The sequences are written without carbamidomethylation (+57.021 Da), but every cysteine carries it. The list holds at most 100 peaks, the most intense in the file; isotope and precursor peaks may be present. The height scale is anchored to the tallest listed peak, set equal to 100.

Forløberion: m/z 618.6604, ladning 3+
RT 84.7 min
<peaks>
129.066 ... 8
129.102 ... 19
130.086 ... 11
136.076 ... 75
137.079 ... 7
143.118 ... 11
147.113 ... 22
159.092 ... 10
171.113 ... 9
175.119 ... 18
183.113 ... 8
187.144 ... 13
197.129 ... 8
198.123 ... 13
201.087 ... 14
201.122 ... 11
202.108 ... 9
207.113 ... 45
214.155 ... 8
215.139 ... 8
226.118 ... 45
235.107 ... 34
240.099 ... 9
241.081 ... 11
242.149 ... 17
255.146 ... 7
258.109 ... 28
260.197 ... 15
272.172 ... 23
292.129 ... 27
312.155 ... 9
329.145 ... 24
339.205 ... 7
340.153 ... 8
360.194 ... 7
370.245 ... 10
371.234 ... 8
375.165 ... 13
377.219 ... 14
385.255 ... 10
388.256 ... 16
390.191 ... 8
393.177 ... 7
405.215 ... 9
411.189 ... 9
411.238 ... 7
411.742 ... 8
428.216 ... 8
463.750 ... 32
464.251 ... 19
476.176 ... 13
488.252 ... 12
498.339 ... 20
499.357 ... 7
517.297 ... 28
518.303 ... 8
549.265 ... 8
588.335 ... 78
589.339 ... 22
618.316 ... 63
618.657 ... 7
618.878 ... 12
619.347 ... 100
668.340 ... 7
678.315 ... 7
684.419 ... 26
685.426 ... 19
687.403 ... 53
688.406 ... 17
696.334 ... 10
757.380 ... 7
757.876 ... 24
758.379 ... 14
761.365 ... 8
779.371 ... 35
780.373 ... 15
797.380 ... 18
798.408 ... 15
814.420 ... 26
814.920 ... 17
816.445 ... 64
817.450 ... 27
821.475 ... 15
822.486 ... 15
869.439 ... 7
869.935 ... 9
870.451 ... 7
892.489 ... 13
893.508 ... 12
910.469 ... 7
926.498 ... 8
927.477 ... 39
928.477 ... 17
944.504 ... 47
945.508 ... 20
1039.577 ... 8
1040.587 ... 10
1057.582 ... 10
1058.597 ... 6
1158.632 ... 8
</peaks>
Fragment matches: 147.113 y1 | 260.197 y2 | 388.256 y3 | 517.297 y4 | 588.335 y5 | 687.403 y6 | 816.445 y7 | 944.504 y8 | 1057.582 y9 | 1158.632 y10 | 235.107 b2 | 292.129 b3 | 405.215 b4 | 549.265 b6 | 696.334 b7 | 797.380 b8 | 910.469 b9 | 129.102 y1-H2O | 130.086 y1-NH3 | 370.245 y3-H2O | 926.498 y8-H2O | 927.477 y8-NH3 | 463.750 y8-H2O²⁺ | 1039.577 y9-H2O | 779.371 b8-H2O | 207.113 a2 | 377.219 a4 | 668.340 a7 | 618.657 p³⁺ | 129.066 internal AG | 143.118 internal GL-CO | 171.113 internal GL | 183.113 internal LS-H2O | 187.144 internal TI-CO | 197.129 internal TI-H2O | 201.087 internal AE | 201.122 internal LS | 214.155 internal IQ-CO | 215.139 internal TI | 240.099 internal QE-H2O | 242.149 internal IQ | 258.109 internal QE | 329.145 internal AEQ | 393.177 internal SGFT | 428.216 internal QEVA | 136.076 Y immonium | 137.079 Y immonium+i | 464.251 y8-H2O²⁺+i | 518.303 y4+i | 589.339 y5+i | 688.406 y6+i | 780.373 b8-H2O+i | 817.450 y7+i | 928.477 y8-NH3+i | 945.508 y8+i
Peptide candidates:
1) YAGLSGFTIQEVAEQIK 99%
Calculated monoisotopic mass: 1852.9571 Da
Precursor mass error: +1.2 ppm
Share of listed intensity explained: 61%
Backbone bonds with an ion: 14 of 16
Taxon: Ectocarpus siliculosus
Order not fixed by the main ion series: Y1-A2, S5-G6

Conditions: Species: Ectocarpus siliculosus. Conditions of this sample: strain: Ec32; material: histones from isolated nuclei; extract: acid-extracted histones, SDS-PAGE gel band, protease digest. Proteins were cut into peptides with trypsin. The spectra come from Q Exactive HF-X, and fragmentation was by HCD.